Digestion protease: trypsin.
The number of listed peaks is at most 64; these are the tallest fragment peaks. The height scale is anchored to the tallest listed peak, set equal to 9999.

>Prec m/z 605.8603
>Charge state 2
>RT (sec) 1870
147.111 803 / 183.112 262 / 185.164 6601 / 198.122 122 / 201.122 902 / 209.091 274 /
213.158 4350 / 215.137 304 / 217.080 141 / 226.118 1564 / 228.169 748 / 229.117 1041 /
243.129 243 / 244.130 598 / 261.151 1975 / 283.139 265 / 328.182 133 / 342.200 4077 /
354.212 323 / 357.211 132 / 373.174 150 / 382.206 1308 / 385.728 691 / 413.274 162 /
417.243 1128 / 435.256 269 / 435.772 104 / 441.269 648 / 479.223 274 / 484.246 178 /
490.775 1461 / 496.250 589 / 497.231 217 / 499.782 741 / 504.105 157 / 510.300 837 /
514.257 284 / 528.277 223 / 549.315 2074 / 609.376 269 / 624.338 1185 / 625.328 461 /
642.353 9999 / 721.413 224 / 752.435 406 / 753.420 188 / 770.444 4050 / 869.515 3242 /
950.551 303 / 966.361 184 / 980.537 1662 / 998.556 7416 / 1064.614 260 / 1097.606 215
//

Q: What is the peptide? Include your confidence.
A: LVEVKPQGVNK 99%

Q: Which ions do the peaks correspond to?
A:
- y6, 642.353
- y9, 998.556
- a2, 185.164
- b2, 213.158
- b3, 342.200
- y7, 770.444
- y8, 869.515
- y10^2+, 549.315
- y2, 261.151
- y9-H2O, 980.537
- PQ internal, 226.118
- y9-H2O^2+, 490.775
- PQGV internal, 382.206
- y4, 417.243
- VE internal, 229.117
- VE-CO internal, 201.122
- y1, 147.111
- VK internal, 228.169
- y9^2+, 499.782
- y7^2+, 385.728
- b4, 441.269
- y2-NH3, 244.130
- PQGVN internal, 496.250
- y6-NH3, 625.328
- KPQ internal, 354.212
- b9, 950.551
- y8^2+, 435.256
- PQG internal, 283.139
- b10, 1064.614
- y5-NH3, 528.277
- y7-NH3, 753.420
- a4, 413.274
- VEV internal, 328.182
- EVK internal, 357.211
- PQ-CO internal, 198.122

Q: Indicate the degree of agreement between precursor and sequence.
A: Expected m/z 605.8613; deviation -1.7 ppm.

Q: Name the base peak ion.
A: The annotation at m/z 642.353 is y6, which stands for the last 6 residues (PQGVNK), charge 1+.

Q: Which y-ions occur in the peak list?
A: y1, y2, y4, y6, y7, y8, y9 and y10.

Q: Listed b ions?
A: b2, b3, b4, b9 and b10.